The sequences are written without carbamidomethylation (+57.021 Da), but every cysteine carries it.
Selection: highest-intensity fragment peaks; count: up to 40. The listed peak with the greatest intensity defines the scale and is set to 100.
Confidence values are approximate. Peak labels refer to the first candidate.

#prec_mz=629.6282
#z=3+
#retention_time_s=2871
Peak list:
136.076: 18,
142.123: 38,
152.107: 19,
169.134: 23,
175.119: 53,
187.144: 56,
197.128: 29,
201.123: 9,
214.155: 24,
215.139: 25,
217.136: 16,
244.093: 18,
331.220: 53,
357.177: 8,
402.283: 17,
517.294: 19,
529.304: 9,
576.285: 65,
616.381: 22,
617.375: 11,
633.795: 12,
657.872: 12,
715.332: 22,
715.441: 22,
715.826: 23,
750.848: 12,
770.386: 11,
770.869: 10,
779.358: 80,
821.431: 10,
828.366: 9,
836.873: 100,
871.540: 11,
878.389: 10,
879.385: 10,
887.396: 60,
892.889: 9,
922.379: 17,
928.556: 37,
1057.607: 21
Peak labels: 175.119 is y_1; 331.220 is y_2; 576.285 is y_9(2+); 633.795 is y_10(2+); 715.332 is y_11(2+); 750.848 is y_12(2+); 779.358 is y_13(2+); 836.873 is y_14(2+); 887.396 is y_15(2+); 215.139 is b_2; 922.379 is y_7-NH3; 828.366 is y_14-NH3(2+); 878.389 is y_15-H2O(2+); 197.128 is b_2-H2O; 187.144 is a_2; 244.093 is internal-DGA; 136.076 is imm. Y
Sequence: LTDGAYDLVFCDADRR
Match probability: 99%
Theoretical neutral mass: 1885.8629 Da; Precursor error: -0.0 ppm; Backbone bonds with an ion: 9 of 15; Protein's organism: Frankia alni; Observed mass: 1885.863 Da
Probable co-eluting peptide: QIAFNSGLEGGVVVDKVR, charge 3, m/z 630.01; its peaks: 402.283 is y_3; 616.381 is y_5; 871.540 is y_8; 928.556 is y_9

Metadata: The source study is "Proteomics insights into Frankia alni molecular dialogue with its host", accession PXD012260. Organism of origin: Frankia alni ACN14a. Sample conditions: strain: ACN14a. Protein digestion was performed with trypsin. Acquired on Q Exactive.